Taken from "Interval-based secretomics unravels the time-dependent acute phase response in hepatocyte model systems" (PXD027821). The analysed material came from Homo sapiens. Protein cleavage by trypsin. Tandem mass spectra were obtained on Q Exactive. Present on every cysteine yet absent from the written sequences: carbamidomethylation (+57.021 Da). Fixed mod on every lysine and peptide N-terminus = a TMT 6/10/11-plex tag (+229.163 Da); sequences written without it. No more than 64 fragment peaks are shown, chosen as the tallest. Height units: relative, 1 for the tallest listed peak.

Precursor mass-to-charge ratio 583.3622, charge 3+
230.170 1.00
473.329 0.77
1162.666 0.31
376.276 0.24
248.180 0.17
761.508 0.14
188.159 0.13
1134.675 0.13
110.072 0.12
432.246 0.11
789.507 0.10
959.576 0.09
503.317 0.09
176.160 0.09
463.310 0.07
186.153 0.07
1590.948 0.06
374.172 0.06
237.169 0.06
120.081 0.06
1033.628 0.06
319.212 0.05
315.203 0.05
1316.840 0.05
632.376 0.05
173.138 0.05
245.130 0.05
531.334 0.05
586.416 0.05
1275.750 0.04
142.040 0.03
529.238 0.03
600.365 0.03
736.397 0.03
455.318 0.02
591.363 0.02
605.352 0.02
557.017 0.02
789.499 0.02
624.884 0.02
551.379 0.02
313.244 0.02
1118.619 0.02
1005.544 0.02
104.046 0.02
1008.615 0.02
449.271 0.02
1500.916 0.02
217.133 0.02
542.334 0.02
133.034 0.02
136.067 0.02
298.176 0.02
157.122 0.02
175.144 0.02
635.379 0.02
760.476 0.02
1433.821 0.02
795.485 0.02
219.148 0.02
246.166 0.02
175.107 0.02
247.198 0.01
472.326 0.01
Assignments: 376.276: y_1+; 473.329: y_2+; 237.169: y_2++; 586.416: y_3+; 959.576: y_6+; 1316.840: y_7+; 432.246: b_1+; 789.499: b_2+; 1033.628: b_4+; 1162.666: b_5+; 1275.750: b_6+; 455.318: y_2-H2O+; 761.508: a_2+; 1134.675: a_5+; 374.172: PFE internal; 120.081: F immonium; 230.170: whole tag
Proposed peptides:
  W[Oxidation]KPFEIPK | 90%
Modified residues: oxidation on W1
Chemical formula: C77[13C]12H137N14[15N]3O18
Theoretical neutral mass: 1747.0641 Da
Intensity explained: 64%
Backbone bonds with an ion: 6 of 7
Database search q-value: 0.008
Source protein: Homogentisate 1,2-dioxygenase (HGD, Q93099)
Residues: 97-104
Organism: Homo sapiens